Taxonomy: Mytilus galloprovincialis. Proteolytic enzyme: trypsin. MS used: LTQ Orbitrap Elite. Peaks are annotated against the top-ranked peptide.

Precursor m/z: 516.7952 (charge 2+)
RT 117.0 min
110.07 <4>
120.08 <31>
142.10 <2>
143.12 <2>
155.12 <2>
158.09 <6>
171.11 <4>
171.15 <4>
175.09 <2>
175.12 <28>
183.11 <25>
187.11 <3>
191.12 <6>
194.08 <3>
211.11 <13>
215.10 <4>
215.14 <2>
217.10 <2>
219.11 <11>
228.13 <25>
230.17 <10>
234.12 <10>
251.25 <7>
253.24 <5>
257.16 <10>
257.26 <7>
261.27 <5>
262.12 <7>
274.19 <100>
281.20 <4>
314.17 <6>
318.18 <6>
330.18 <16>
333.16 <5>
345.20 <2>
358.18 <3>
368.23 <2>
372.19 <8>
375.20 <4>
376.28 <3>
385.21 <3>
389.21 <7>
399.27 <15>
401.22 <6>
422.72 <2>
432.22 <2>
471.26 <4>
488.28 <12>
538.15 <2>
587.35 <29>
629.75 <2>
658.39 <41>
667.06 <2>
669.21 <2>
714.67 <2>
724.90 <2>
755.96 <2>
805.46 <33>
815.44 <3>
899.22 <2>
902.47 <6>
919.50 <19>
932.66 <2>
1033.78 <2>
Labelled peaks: y6 at 658.39, y7 at 805.46, immonium F at 120.08, y1 at 175.12, b2 at 228.13, y8 at 919.50, b2-NH3 at 211.11, y4 at 488.28, int ALE at 314.17, y8-NH3 at 902.47, y1-NH3 at 158.09, int FGL at 318.18, b3 at 375.20, y4-NH3 at 471.26, b3-NH3 at 358.18, b4 at 432.22
Ranked matches: {"LNFGLALER": "secure"}
Calculated mass: 1031.5764 Da
Bonds covered: 6 of 8
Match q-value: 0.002
Organism: Mytilus galloprovincialis